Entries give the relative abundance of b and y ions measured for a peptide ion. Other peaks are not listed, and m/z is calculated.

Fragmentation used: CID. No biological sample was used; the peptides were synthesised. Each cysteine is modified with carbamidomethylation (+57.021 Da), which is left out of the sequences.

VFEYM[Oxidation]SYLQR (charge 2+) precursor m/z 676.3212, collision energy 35
1) mz 247.144 rel 370 ion b2+
2) mz 303.178 rel 270 ion y2+
3) mz 376.187 rel 270 ion b3+
4) mz 407.200 rel 30 ion y6++
5) mz 416.262 rel 509 ion y3+
6) mz 488.731 rel 80 ion y7++
7) mz 539.250 rel 140 ion b4+
8) mz 553.253 rel 200 ion y8++
9) mz 579.325 rel 290 ion y4+
10) mz 626.787 rel 519 ion y9++
11) mz 666.357 rel 819 ion y5+
12) mz 686.285 rel 90 ion b5+
13) mz 773.317 rel 70 ion b6+
14) mz 813.392 rel 569 ion y6+
15) mz 936.381 rel 180 ion b7+
16) mz 976.456 rel 999 ion y7+
17) mz 1049.465 rel 160 ion b8+
18) mz 1105.498 rel 969 ion y8+
19) mz 1177.523 rel 140 ion b9+
20) mz 1252.567 rel 30 ion y9+

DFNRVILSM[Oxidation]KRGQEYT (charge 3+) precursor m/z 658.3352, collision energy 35
1) mz 283.129 rel 111 ion y2+
2) mz 373.203 rel 111 ion b6++
3) mz 429.745 rel 222 ion b7++
4) mz 533.247 rel 222 ion b4+
5) mz 558.261 rel 222 ion y9++
6) mz 597.251 rel 999 ion y5+
7) mz 610.826 rel 111 ion b10++
8) mz 614.803 rel 333 ion y10++
9) mz 632.315 rel 777 ion b5+
10) mz 688.877 rel 222 ion b11++
11) mz 717.388 rel 222 ion b12++
12) mz 745.399 rel 888 ion b6+
13) mz 753.353 rel 111 ion y6+
14) mz 781.417 rel 333 ion b13++
15) mz 845.938 rel 777 ion b14++
16) mz 858.483 rel 555 ion b7+
17) mz 881.448 rel 222 ion y7+
18) mz 927.470 rel 999 ion b15++
19) mz 945.515 rel 111 ion b8+

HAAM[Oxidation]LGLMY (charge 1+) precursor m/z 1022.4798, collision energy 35
1) mz 427.176 rel 50 ion b4+
2) mz 540.260 rel 100 ion b5+
3) mz 596.311 rel 40 ion y5+
4) mz 597.281 rel 80 ion b6+
5) mz 710.365 rel 400 ion b7+
6) mz 743.347 rel 50 ion y6+
7) mz 814.384 rel 70 ion y7+
8) mz 841.406 rel 999 ion b8+
9) mz 885.421 rel 20 ion y8+

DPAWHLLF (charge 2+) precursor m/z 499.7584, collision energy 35
1) mz 166.086 rel 320 ion y1+
2) mz 213.087 rel 70 ion b2+
3) mz 279.170 rel 90 ion y2+
4) mz 284.124 rel 130 ion b3+
5) mz 360.677 rel 60 ion b6++
6) mz 392.254 rel 20 ion y3+
7) mz 393.719 rel 100 ion y6++
8) mz 417.219 rel 599 ion b7++
9) mz 442.245 rel 150 ion y7++
10) mz 470.203 rel 50 ion b4+
11) mz 529.313 rel 100 ion y4+
12) mz 607.262 rel 80 ion b5+
13) mz 715.393 rel 240 ion y5+
14) mz 720.346 rel 260 ion b6+
15) mz 786.430 rel 170 ion y6+
16) mz 833.430 rel 999 ion b7+

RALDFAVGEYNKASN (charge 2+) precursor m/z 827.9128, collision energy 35
1) mz 341.230 rel 40 ion b3+
2) mz 419.225 rel 60 ion y4+
3) mz 456.257 rel 639 ion b4+
4) mz 533.268 rel 60 ion y5+
5) mz 603.325 rel 120 ion b5+
6) mz 618.804 rel 20 ion b11++
7) mz 657.802 rel 20 ion y12++
8) mz 674.362 rel 370 ion b6+
9) mz 682.852 rel 110 ion b12++
10) mz 696.331 rel 220 ion y6+
11) mz 714.344 rel 30 ion y13++
12) mz 718.370 rel 999 ion b13++
13) mz 749.862 rel 70 ion y14++
14) mz 761.886 rel 589 ion b14++
15) mz 773.430 rel 939 ion b7+
16) mz 830.452 rel 50 ion b8+
17) mz 882.395 rel 190 ion y8+
18) mz 959.495 rel 569 ion b9+
19) mz 981.464 rel 80 ion y9+
20) mz 1052.501 rel 40 ion y10+
21) mz 1122.558 rel 350 ion b10+
22) mz 1199.569 rel 400 ion y11+
23) mz 1236.601 rel 320 ion b11+
24) mz 1314.596 rel 20 ion y12+
25) mz 1364.696 rel 80 ion b12+

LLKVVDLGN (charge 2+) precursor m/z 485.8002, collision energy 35
1) mz 190.082 rel 210 ion y2+
2) mz 227.175 rel 250 ion b2+
3) mz 227.673 rel 30 ion b4++
4) mz 303.166 rel 190 ion y3+
5) mz 355.270 rel 130 ion b3+
6) mz 391.263 rel 50 ion b7++
7) mz 418.193 rel 949 ion y4+
8) mz 419.773 rel 140 ion b8++
9) mz 429.258 rel 80 ion y8++
10) mz 454.339 rel 190 ion b4+
11) mz 517.262 rel 100 ion y5+
12) mz 553.407 rel 999 ion b5+
13) mz 616.330 rel 280 ion y6+
14) mz 668.434 rel 240 ion b6+
15) mz 744.425 rel 749 ion y7+
16) mz 781.518 rel 410 ion b7+
17) mz 838.540 rel 400 ion b8+
18) mz 857.509 rel 40 ion y8+

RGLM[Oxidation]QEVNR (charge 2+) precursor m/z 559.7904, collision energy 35
1) mz 175.119 rel 210 ion y1+
2) mz 214.130 rel 30 ion b2+
3) mz 237.628 rel 30 ion b4++
4) mz 289.162 rel 40 ion y2+
5) mz 327.214 rel 50 ion b3+
6) mz 366.179 rel 30 ion b6++
7) mz 388.230 rel 999 ion y3+
8) mz 474.249 rel 100 ion b4+
9) mz 517.273 rel 50 ion y4+
10) mz 602.308 rel 90 ion b5+
11) mz 645.331 rel 90 ion y5+
12) mz 731.350 rel 749 ion b6+
13) mz 792.367 rel 20 ion y6+
14) mz 830.419 rel 350 ion b7+
15) mz 905.451 rel 30 ion y7+
16) mz 944.462 rel 410 ion b8+
17) mz 962.472 rel 230 ion y8+

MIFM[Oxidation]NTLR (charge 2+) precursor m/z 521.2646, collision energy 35
1) mz 175.119 rel 60 ion y1+
2) mz 245.132 rel 210 ion b2+
3) mz 288.203 rel 60 ion y2+
4) mz 325.668 rel 20 ion y5++
5) mz 389.251 rel 70 ion y3+
6) mz 392.200 rel 50 ion b3+
7) mz 399.202 rel 460 ion y6++
8) mz 455.744 rel 150 ion y7++
9) mz 503.294 rel 450 ion y4+
10) mz 539.236 rel 40 ion b4+
11) mz 650.329 rel 110 ion y5+
12) mz 653.279 rel 30 ion b5+
13) mz 754.326 rel 30 ion b6+
14) mz 797.397 rel 999 ion y6+
15) mz 867.410 rel 40 ion b7+
16) mz 910.482 rel 80 ion y7+

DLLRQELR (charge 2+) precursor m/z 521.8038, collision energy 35
1) mz 175.119 rel 90 ion y1+
2) mz 229.118 rel 40 ion b2+
3) mz 288.203 rel 759 ion y2+
4) mz 407.748 rel 40 ion y6++
5) mz 417.246 rel 20 ion y3+
6) mz 464.290 rel 999 ion y7++
7) mz 498.303 rel 40 ion b4+
8) mz 545.304 rel 70 ion y4+
9) mz 626.362 rel 30 ion b5+
10) mz 755.405 rel 819 ion b6+
11) mz 868.489 rel 140 ion b7+